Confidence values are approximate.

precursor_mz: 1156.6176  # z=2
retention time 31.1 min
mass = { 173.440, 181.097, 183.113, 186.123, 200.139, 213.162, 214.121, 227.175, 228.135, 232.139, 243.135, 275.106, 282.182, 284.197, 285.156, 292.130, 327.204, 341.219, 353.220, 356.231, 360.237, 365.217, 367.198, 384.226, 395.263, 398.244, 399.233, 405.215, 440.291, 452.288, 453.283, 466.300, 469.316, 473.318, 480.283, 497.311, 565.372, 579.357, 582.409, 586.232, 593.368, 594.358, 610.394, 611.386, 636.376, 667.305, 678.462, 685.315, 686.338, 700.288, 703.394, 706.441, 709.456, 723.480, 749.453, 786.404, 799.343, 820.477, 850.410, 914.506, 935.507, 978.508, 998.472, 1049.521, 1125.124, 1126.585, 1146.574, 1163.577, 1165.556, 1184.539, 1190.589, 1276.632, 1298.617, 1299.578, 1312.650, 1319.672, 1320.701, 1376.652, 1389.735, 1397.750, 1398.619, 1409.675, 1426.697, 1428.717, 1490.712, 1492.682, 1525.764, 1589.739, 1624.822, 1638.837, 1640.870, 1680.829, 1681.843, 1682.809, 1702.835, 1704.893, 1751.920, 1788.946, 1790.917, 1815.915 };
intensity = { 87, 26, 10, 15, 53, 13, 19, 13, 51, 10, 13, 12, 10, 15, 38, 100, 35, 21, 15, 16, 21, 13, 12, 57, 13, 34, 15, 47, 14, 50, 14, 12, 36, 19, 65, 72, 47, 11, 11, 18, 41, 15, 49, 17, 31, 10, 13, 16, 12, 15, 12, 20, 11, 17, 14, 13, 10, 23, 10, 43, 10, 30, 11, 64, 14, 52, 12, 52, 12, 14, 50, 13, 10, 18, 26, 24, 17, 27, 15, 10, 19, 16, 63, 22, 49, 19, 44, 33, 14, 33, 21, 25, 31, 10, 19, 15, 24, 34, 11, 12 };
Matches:
1. LGLNVLLVNGEPDQM[+15.9949]TEIGRK (prob. 99%)
Mods: oxidation on M15
Error: +0.0 ppm
Share of listed intensity explained: 39%
Cleavages seen: 11 of 20
Protein: N-acetyl sugar amidotransferase (HMPREF0397_1941, D5RFF6)
Protein positions: 83-103
Taxon: Fusobacterium nucleatum
Stretches of unproven order: L1-L3, G10-E11, P12-D13, Q14-E17, G19-K21
What each peak is:
- b5, 497.31
- b5-NH3, 480.28
- y13-CH4SO, 1426.70
- internal GLNV, 384.23
- y10-CH4SO, 1126.59
- y10, 1190.59
- y13, 1490.71
- b6, 610.39
- y14-CH4SO, 1525.76
- y8-CH4SO, 914.51
- b6-NH3, 593.37
- internal GLN, 285.16
- a5, 469.32
- internal LNV, 327.20
- b4, 398.24
- y14, 1589.74
- y8, 978.51
- y12, 1376.65
- y12-CH4SO, 1312.65
- y3, 360.24
- b7-NH3, 706.44
- y15, 1702.84
- y4, 473.32
- b7, 723.48
- b3, 284.20
- internal LNVL, 440.29
- y16, 1815.92

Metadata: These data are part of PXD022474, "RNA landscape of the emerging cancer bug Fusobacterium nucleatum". Source species: Fusobacterium nucleatum subsp. nucleatum ATCC 23726. Conditions of this sample: strain: ATCC 23726. The digest was prepared with trypsin. Fragment spectra were generated by HCD and measured on Orbitrap Fusion.